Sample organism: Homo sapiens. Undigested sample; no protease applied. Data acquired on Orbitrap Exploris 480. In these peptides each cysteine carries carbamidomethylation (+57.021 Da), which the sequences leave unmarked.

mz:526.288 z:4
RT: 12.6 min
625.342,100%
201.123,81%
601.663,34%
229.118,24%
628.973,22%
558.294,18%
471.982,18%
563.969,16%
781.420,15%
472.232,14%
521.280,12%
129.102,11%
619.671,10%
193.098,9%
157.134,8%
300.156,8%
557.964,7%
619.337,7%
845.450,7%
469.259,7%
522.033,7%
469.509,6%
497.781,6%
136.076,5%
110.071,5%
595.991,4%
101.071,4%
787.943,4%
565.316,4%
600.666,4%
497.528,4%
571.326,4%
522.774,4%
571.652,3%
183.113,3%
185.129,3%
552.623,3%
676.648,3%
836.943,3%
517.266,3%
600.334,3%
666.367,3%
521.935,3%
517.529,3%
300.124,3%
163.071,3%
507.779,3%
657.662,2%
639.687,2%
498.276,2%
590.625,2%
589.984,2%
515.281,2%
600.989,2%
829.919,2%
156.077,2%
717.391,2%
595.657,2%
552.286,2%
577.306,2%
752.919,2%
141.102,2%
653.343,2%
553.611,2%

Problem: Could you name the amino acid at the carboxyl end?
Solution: It is glycine (G).

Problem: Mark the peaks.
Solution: y2 +SG at 163.071; y11++ at 653.343; y12++ +K at 717.391; y14++ +GA at 781.420; y14+++ at 521.280; y15++ +Q at 845.450; y15+++ at 563.969; y17+++ +AL at 625.342; y17++++ at 469.259; y18++++ +L at 497.528; b2 +DL at 229.118; b3 +A at 300.156; y6-H2O at 666.367; y15-NH3++ at 836.943; a2 at 201.123; parent-NH3++++ at 522.033; int LA-CO at 157.134; int LA at 185.129; imm Q at 101.071; imm H at 110.071; y17++++ isotope at 469.509; y18++++ isotope at 497.781

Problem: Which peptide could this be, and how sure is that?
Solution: DLALQGAKERAHQQKKHSG, firm